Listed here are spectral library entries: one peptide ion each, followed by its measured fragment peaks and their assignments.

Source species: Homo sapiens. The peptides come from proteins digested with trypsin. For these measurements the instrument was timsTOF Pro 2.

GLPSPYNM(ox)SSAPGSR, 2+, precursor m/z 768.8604
355.195 1 b_4
416.223 5 y_4
487.260 2 y_5
574.293 2 y_6
661.322 5 y_7
706.296 1
744.359 1 y_8-CH4SO
760.850 1
808.359 3 y_8
858.399 2 y_9-CH4SO
922.399 6 y_9
1085.463 4 y_10
1118.527 6
1121.495 2 b_11
1164.514 1 y_11-H2O
1182.514 44 y_11
1205.549 1 y_12-CH4SO
1257.595 1
1269.550 6 y_12
1279.533 1
1285.602 1
1302.592 7
1348.583 8 y_13-H2O
1366.599 100 y_13
1368.599 3
1472.707 1
1479.678 2 y_14
1518.702 4
1536.704 35 p
Confidence: 99%

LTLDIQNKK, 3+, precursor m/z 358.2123
192.895 3
201.056 3
209.094 3
266.150 5
270.161 4
273.666 7
303.192 6
307.661 4
313.151 4
315.704 6 y_5++
321.157 3
342.157 3
353.188 3
372.206 13
376.713 7
389.246 3 y_3
399.226 3
425.259 3
442.300 5
454.200 3
465.235 3
469.230 7
471.305 3
478.253 3
481.268 6
483.221 3
487.336 3
488.251 5
499.295 13 y_4-H2O
501.281 5
508.249 4
517.310 20 y_4
528.275 7
539.318 3
566.263 3
582.289 3
599.299 3
601.336 5
606.322 3
613.366 3 y_5-NH3
614.390 5
630.381 32 y_5
641.351 3
657.405 3
658.390 7
661.366 4
673.290 7
683.282 3
687.377 6
694.368 3
706.428 3
713.340 16
727.393 4 y_6-H2O
728.383 23 y_6-NH3
732.383 3
745.413 100 y_6
755.402 5
779.486 5
783.440 5
795.432 4
855.474 4
858.500 24 y_7
874.483 7
969.586 4
Confidence: 98%

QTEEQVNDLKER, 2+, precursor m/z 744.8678
195.072 2
341.143 1 b_3-H2O
344.159 2
370.128 1
374.092 3
432.260 2 y_3
435.151 1
460.201 1
470.180 1 b_4-H2O
485.256 2
501.269 4 y_8++
546.361 1
548.280 2
557.790 2
563.792 1
569.229 2
598.254 2 b_5-H2O
612.796 2
616.256 2 b_5
618.256 1
648.808 2 b_11-H2O++
660.367 2 y_5
663.322 2
682.910 1
686.822 2
698.296 2 b_6-NH3
713.409 2
713.848 1
728.337 1
735.860 16 p-H2O++
736.061 1
736.500 2
737.274 2
738.359 2
740.346 2
746.866 2
774.410 20 y_6
778.305 2
786.376 2
873.476 7 y_7
875.456 1
926.344 2
944.387 1 b_8
968.484 1
984.528 2 y_8-NH3
995.531 1
1001.534 10 y_8
1112.585 3 y_9-H2O
1130.591 10 y_9
1150.528 1
1176.443 2
1241.607 3 y_10-H2O
1259.599 9 y_10
1260.633 2
1260.753 1
1360.674 7 y_11
1370.649 1
1453.696 11
1471.703 81
1474.204 2
1488.726 100 p
Confidence: 99%